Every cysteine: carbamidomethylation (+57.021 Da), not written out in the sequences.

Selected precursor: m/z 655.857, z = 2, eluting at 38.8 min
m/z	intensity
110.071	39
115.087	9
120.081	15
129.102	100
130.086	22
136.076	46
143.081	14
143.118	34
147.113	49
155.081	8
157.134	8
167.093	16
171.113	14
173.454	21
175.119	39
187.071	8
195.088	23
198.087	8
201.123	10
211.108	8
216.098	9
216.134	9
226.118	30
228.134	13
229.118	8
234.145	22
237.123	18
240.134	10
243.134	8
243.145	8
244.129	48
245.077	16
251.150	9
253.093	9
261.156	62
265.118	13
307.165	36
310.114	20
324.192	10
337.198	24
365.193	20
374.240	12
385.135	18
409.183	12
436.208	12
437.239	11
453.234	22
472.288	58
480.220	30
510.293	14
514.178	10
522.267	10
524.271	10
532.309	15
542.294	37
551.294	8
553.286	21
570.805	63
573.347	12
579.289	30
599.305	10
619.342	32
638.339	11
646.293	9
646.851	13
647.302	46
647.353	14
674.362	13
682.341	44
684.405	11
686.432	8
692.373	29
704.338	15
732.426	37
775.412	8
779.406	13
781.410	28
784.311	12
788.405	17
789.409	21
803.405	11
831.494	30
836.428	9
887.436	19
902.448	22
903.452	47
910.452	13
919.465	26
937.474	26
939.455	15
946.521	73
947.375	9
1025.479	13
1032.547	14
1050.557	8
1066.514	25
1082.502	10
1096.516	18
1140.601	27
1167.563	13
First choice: AVGHDVLSGTINK (prob. 99%)
Modifications: none
Chemical formula: C56H95N17O19
Bond coverage: 11 of 12
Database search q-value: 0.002
Protein match: P-type Zn(2+) transporter (SMUL_1016, A0AA86E1Y7)
Taxon: Sulfurospirillum multivorans
Precursor neutral mass: 1309.699 Da
Stretches of unproven order: A1-V2
Marked peaks:
m/z 147.113: y1 +K
m/z 261.156: y2 +N
m/z 374.240: y3 +I
m/z 532.309: y5 +GT
m/z 619.342: y6 +S
m/z 732.426: y7 +L
m/z 831.494: y8 +V
m/z 946.521: y9 +D
m/z 542.294: y10 2+ +H
m/z 1140.601: y11 +G
m/z 570.805: y11 2+
m/z 171.113: b2 +AV
m/z 228.134: b3 +G
m/z 365.193: b4 +H
m/z 480.220: b5 +D
m/z 579.289: b6 +V
m/z 692.373: b7 +L
m/z 779.406: b8 +S
m/z 836.428: b9 +G
m/z 937.474: b10 +T
m/z 1050.557: b11 +I
m/z 129.102: y1-H2O
m/z 130.086: y1-NH3
m/z 243.145: y2-H2O
m/z 244.129: y2-NH3
m/z 674.362: b7-H2O
m/z 919.465: b10-H2O
m/z 1032.547: b11-H2O
m/z 143.118: a2
m/z 337.198: a4
m/z 551.294: a6
m/z 646.851: precursor-H2O 2+
m/z 167.093: internal-GH-CO
m/z 195.088: internal-GH
m/z 201.123: internal-LS
m/z 253.093: internal-HD
m/z 310.114: internal-GHD
m/z 409.183: internal-VGHD
m/z 110.071: immonium H
m/z 647.353: precursor-H2O 2+ M+1

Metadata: Species in the dataset: Sulfurospirillum multivorans and Sulfurospirillum cavolei NBRC 109482. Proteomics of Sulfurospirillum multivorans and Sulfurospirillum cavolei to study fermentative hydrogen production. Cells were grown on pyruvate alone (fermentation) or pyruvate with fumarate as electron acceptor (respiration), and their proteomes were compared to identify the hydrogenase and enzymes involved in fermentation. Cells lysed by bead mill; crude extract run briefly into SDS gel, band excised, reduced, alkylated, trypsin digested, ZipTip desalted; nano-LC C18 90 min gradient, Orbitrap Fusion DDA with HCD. Experimental condition: material: cells; extract: crude extract, short SDS gel cleanup. Peptides were generated by digestion with trypsin. Recorded with HCD fragmentation (instrument: Orbitrap Fusion).